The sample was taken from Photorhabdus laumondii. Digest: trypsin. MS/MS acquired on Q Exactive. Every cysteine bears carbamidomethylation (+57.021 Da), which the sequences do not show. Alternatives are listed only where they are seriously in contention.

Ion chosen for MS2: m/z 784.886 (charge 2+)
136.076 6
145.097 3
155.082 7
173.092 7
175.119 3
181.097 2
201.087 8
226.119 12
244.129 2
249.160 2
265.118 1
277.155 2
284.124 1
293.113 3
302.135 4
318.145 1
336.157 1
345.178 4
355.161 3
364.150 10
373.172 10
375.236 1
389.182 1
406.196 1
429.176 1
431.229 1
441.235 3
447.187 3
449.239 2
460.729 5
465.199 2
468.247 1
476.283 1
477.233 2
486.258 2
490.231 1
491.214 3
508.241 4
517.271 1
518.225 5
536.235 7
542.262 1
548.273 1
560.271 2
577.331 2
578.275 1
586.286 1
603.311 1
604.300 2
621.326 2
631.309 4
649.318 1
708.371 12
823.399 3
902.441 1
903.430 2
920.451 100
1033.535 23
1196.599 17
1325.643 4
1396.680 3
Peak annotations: 175.119 y1, 375.236 y3, 476.283 y4, 577.331 y5, 708.371 y6, 823.399 y7, 920.451 y8, 460.729 y8²⁺, 1033.535 y9, 517.271 y9²⁺, 1196.599 y10, 1325.643 y11, 1396.680 y12, 173.092 b2, 244.129 b3, 373.172 b4, 536.235 b5, 649.318 b6, 902.441 y8-H2O, 903.430 y8-NH3, 155.082 b2-H2O, 226.119 b3-H2O, 355.161 b4-H2O, 518.225 b5-H2O, 631.309 b6-H2O, 145.097 a2, 345.178 a4, 508.241 a5, 621.326 a6, 201.087 internal AE, 249.160 internal YL-CO, 265.118 internal EY-CO, 277.155 internal YL, 284.124 internal TAE-H2O, 293.113 internal EY, 302.135 internal TAE, 364.150 internal AEY, 406.196 internal EYL, 465.199 internal TAEY, 477.233 internal AEYL, 136.076 Y immonium
Rank 1: ATAEYLPDMTTSIR, 0.99
Modified residues: none
Formula: C67H109N17O24S
Share of listed intensity explained: 90%
Backbone bonds with an ion: 11 of 13
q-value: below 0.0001
Observed mass: 1567.757 Da